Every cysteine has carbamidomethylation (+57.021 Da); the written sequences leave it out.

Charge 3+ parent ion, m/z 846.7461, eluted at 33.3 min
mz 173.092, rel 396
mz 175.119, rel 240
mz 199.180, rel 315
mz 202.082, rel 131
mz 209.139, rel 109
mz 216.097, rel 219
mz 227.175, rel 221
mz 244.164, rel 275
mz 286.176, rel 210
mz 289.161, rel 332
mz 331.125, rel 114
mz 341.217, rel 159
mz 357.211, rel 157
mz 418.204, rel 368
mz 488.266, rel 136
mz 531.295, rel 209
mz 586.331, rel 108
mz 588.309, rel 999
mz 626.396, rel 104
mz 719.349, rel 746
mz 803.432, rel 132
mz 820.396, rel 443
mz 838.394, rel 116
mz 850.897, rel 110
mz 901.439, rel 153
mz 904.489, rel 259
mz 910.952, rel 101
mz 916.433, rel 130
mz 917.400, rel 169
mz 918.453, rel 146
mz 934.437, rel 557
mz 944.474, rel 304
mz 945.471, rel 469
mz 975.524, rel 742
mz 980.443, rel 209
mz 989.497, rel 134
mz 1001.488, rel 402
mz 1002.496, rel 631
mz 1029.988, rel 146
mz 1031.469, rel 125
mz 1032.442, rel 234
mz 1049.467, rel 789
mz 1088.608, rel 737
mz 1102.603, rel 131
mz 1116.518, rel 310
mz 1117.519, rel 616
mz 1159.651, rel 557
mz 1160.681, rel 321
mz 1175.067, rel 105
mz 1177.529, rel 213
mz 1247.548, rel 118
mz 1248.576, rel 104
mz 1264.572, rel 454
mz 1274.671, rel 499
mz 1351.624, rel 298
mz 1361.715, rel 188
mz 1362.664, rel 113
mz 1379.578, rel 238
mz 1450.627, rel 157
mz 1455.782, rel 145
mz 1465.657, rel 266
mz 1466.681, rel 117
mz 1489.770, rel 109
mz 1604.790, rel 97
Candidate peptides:
#1 TALAIRYDALADSQDNTMGLENR	secure, 99%
PTMs: none
Precursor error: -0.6 ppm
Bonds covered: 18 of 22
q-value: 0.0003
Precursor neutral mass: 2537.216 Da
Order taken from the database: T1-A2, I5-R6, Y7-D8, G19-L20
Peak labels: 173.09 -> b2, 175.12 -> y1, 216.10 -> internal SQ, 286.18 -> b3, 289.16 -> y2, 331.13 -> internal DSQ, 357.21 -> b4, 418.20 -> y3, 488.27 -> b9++, 588.31 -> y5, 626.40 -> b6, 719.35 -> y6, 820.40 -> y7, 901.44 -> b17-H2O++, 904.49 -> b8, 916.43 -> y8-H2O, 934.44 -> y8, 975.52 -> b9, 1032.44 -> y9-NH3, 1049.47 -> y9, 1088.61 -> b10, 1159.65 -> b11, 1175.07 -> y21-NH3++, 1177.53 -> y10, 1274.67 -> b12, 1361.72 -> b13, 1379.58 -> y12, 1450.63 -> y13, 1489.77 -> b14, 1604.79 -> b15

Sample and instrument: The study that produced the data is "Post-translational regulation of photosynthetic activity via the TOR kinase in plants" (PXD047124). The specimen is from Nicotiana benthamiana. The study asks how TOR kinase regulates the chloroplast ppGpp synthase RSH3. Proteomic runs in Nicotiana benthamiana leaves test proximity labelling of proteins by TurboID-LST8 against a TurboID-YFP control (with or without co-expressed RSH3-GFP, 30 min or 2 h biotin). They also map phosphosites on immunoprecipitated RSH3 N-terminal region-GFP after TOR inhibition with AZD-8055 or a mock control. Recorded for this sample: material: leaf; treatment: vehicle (DMSO). Proteins were digested with trypsin. The fragmentation method was HCD, and the measurements were made on Q Exactive.